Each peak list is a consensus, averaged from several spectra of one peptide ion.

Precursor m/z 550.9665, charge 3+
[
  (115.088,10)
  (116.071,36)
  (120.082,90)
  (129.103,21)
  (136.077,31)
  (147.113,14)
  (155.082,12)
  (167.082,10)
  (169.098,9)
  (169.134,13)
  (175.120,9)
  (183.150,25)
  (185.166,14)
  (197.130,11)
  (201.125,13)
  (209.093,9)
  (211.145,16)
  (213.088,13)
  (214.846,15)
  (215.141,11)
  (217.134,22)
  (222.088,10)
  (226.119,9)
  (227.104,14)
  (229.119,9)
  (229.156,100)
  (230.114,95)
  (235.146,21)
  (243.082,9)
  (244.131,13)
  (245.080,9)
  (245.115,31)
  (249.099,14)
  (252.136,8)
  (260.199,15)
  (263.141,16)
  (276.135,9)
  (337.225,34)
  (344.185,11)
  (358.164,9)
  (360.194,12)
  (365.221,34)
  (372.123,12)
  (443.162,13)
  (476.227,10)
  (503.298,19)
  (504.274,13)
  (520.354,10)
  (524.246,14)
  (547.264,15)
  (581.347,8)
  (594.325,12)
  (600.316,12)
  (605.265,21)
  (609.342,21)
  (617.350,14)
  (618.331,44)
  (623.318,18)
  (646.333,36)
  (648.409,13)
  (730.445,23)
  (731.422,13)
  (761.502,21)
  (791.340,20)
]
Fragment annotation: 120.08 -> immonium F, 605.27 -> b5, 129.10 -> y1-H2O, 761.50 -> y6, 791.34 -> b7, 260.20 -> y2, 249.10 -> b2, 147.11 -> y1, 648.41 -> y5, 476.23 -> b4, 520.35 -> y4
Match: Q(-17.03)HLNEEGVIQFLLK, very high
Modified residues: cyclisation to pyroglutamate on Q1 | Explained intensity: 20% | Cleavages seen: 9 of 13 | Source protein: Esterase YbfF (ybfF, P75736) | Protein positions: 151-164 | Order not shown by the fragments: Q1-H2, L3-N4, E6-G7, F11-L12

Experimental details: The biological material was derived from Escherichia coli. Tandem mass spectra were obtained by HCD.